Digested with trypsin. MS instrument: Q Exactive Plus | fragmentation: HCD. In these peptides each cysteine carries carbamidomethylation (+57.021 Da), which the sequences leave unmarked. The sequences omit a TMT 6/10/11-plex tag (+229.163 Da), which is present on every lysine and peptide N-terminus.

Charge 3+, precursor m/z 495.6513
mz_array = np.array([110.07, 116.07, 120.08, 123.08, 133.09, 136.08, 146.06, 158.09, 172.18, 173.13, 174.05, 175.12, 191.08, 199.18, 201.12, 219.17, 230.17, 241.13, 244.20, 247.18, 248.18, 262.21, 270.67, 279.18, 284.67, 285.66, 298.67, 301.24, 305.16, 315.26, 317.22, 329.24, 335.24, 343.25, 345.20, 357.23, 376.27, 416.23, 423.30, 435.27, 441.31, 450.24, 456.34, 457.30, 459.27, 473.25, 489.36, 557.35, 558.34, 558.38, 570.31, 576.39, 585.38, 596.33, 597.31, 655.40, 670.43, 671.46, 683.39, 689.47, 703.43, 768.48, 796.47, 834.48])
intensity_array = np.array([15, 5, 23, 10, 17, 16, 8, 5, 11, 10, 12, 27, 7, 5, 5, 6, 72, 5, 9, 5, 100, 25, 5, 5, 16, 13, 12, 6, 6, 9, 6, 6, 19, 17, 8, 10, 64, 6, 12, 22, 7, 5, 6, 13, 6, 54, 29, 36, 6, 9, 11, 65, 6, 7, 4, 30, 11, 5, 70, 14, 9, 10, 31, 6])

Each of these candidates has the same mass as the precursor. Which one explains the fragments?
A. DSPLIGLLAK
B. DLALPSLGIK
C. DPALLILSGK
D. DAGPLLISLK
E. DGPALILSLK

Answer: D
Count of matched b and y ions: 2 for A, 3 for B, 2 for C, 10 for D and 8 for E.

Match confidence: 0.99
Annotated peaks: y1 376.27, y2 489.36, y3 576.39, y4 689.47, b1 345.20, b2 416.23, b3 473.25, b4 570.31, b5 683.39, b6 796.47, y3-H2O 558.38, y4-H2O 671.46, a5 655.40, a6 768.48, cleaved tag 230.17